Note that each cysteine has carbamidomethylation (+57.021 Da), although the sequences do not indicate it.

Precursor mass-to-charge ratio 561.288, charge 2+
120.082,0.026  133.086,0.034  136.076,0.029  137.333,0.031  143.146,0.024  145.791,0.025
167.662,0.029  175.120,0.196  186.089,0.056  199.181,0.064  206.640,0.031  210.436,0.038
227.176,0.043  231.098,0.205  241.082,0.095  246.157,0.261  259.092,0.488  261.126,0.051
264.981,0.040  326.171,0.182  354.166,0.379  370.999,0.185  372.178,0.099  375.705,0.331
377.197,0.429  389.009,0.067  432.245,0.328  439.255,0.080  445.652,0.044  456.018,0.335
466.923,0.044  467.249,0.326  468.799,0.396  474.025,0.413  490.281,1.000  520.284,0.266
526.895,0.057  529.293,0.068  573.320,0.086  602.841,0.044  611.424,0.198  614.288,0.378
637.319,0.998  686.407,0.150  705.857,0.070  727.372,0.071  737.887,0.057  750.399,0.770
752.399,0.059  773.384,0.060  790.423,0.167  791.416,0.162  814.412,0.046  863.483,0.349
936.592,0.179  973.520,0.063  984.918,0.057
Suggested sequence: EEILM(ox)LMAR, 99%
Theoretical neutral mass: 1120.5621 Da | Matched intensity: 67% | Backbone bonds with an ion: 7 of 8 | Protein match: Small ribosomal subunit protein mS39 (PTCD3, Q96EY7) | Location: 529-537 | Neutral mass: 1120.561 Da
Fragment annotation: y1 at 175.120, int IL-28 at 199.181, int IL at 227.176, a2 at 231.098, b2-18 at 241.082, y2 at 246.157, b2 at 259.092, int LM(ox) at 261.126, b3-18 at 354.166, b3 at 372.178, y6^2 at 375.705, y3 at 377.197, y7^2 at 432.245, b4-18 at 467.249, y4 at 490.281, precursor-64^2 at 529.293, y5-64 at 573.320, b5-18 at 614.288, y5 at 637.319, y6-64 at 686.407, b6-18 at 727.372, y6 at 750.399, y7 at 863.483

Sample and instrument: The sample analysed here came from Homo sapiens. The sample was digested using trypsin. The technique used to fragment the peptides was HCD.